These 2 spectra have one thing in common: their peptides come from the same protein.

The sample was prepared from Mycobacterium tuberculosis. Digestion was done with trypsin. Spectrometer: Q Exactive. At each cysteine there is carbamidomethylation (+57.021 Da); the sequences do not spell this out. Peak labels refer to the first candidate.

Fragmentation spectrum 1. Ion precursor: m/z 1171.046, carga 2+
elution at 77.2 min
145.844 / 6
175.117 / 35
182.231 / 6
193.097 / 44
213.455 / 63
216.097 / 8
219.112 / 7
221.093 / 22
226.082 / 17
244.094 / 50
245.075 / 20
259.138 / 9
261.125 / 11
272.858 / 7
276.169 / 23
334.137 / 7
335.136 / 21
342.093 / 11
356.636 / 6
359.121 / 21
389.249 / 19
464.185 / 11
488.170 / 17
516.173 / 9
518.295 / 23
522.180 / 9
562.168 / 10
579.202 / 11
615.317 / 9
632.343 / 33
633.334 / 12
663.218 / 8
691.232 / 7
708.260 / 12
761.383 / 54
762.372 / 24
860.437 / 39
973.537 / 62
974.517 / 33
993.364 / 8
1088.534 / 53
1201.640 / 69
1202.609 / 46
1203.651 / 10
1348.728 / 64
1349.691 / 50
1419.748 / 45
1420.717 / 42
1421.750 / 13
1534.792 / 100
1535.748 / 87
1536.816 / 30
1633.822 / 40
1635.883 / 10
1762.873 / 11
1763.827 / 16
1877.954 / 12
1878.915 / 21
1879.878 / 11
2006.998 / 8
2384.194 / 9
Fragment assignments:
| m/z | ion |
|---|---|
| 175.12 | y1 +R |
| 276.17 | y2 +T |
| 389.25 | y3 +L |
| 518.30 | y4 +E |
| 632.34 | y5 +N |
| 761.38 | y6 +E |
| 860.44 | y7 +V |
| 973.54 | y8 +L |
| 1201.64 | y10 +LD |
| 1348.73 | y11 +F |
| 1419.75 | y12 +A |
| 1534.79 | y13 +D |
| 1633.82 | y14 +V |
| 1762.87 | y15 +E |
| 221.09 | b2 +GY |
| 335.14 | b3 +N |
| 464.19 | b4 +E |
| 579.20 | b5 +D |
| 708.26 | b6 +E |
| 993.36 | b9 +VDA |
| 259.14 | y2-NH3 |
| 615.32 | y5-NH3 |
| 562.17 | b5-NH3 |
| 691.23 | b6-NH3 |
| 193.10 | a2 |
| 216.10 | int NE-CO |
| 219.11 | int AF |
| 226.08 | int NE-H2O |
| 244.09 | int NE |
| 245.08 | int ED |
| 359.12 | int NED |
Shortlist:
1) GYNEDEVDAFLDLVENELTR, probability 0.99

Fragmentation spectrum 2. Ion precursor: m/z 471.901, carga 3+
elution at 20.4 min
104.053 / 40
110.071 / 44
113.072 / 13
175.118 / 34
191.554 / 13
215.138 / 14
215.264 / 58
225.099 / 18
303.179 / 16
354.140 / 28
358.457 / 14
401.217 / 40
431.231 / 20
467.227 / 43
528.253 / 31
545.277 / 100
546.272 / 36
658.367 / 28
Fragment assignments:
| m/z | ion |
|---|---|
| 175.12 | y1 +R |
| 303.18 | y2 +Q |
| 431.23 | y3 +Q |
| 545.28 | y4 +N |
| 658.37 | y5 +I |
| 225.10 | b2 +HS |
| 354.14 | b3 +E |
| 467.23 | b4 +I |
| 528.25 | y4-NH3 |
| 215.14 | int TI |
| 104.05 | M immonium |
| 110.07 | H immonium |
Shortlist:
1) HSEIMGTINQQR, probability 0.99

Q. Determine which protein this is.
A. Cell wall synthesis protein Wag31 (wag31, P9WMU1).

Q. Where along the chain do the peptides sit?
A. GYNEDEVDAFLDLVENELTR (22-41), HSEIMGTINQQR (191-202).

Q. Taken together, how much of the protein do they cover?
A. Of 260 residues, they cover 32 (12%).